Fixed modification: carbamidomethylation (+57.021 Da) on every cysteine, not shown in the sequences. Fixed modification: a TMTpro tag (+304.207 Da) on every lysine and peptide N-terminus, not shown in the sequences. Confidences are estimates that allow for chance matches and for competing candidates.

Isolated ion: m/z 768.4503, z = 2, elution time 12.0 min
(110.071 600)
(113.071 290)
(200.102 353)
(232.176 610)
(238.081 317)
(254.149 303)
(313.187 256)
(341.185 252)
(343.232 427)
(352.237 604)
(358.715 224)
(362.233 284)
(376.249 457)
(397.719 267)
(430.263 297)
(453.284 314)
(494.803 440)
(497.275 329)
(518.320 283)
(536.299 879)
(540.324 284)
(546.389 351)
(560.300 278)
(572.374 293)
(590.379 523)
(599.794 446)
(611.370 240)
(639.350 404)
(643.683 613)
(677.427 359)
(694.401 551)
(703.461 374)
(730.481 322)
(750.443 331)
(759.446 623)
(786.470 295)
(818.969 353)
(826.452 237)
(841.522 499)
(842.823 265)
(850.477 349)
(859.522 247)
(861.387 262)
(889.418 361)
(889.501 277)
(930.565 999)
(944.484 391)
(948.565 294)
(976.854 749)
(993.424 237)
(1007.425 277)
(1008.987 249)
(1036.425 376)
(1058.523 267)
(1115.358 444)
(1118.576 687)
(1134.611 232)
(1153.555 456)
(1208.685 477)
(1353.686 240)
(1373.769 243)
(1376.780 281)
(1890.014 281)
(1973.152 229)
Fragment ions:
b1	376.249
b3	590.379
b4	703.461
b7	948.565
b3-H2O	572.374
b6-H2O	859.522
b7-H2O	930.565
parent-H2O^2+	759.446
Possible sequences:
1. AITISSALQAGTV | 0.55

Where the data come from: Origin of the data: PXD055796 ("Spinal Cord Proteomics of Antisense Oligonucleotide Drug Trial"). Source species: Homo sapiens. Conditions of this sample: run type: fraction series; material: spinal cord tissue; extract: high-pH reversed-phase peptide fraction; fraction: 06. The digest was prepared with trypsin. The peptide ions were fragmented by HCD; the mass spectrometer was Orbitrap Astral.